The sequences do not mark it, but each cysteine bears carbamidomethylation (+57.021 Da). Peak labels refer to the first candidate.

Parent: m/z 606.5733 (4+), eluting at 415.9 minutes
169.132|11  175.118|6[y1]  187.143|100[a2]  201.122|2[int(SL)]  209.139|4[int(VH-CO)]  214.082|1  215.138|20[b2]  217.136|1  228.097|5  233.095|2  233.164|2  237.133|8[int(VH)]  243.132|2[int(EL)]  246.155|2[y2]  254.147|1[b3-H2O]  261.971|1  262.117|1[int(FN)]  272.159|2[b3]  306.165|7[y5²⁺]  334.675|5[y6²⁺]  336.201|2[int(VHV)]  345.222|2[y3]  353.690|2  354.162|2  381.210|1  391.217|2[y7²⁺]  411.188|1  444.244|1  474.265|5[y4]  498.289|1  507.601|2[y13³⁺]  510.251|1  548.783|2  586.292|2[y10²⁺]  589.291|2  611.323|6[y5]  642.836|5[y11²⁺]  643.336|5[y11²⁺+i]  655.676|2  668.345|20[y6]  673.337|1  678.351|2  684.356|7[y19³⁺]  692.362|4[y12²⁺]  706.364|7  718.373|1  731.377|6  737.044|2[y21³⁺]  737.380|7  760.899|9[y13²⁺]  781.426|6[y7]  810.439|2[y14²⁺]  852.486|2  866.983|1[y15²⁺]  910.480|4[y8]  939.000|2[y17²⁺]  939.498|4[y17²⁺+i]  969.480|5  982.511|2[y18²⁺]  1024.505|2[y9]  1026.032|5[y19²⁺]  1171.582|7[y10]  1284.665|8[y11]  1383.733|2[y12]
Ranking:
1. TLGTSSGSLVHVIFNELGHEVAR (confidence 99%)
Modifications: none; Mass error: +1.5 ppm; Bond coverage: 20 of 22; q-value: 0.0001; Protein: DNA-directed RNA polymerase subunit (TRIADDRAFT_49721, B3RM26); Location: 632-654

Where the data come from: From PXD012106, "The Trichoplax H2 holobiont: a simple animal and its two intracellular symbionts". The material is from Trichoplax sp. H2. Experimental condition: material: whole animals. Enzyme: trypsin. The instrument was Q Exactive, and the fragmentation method was HCD.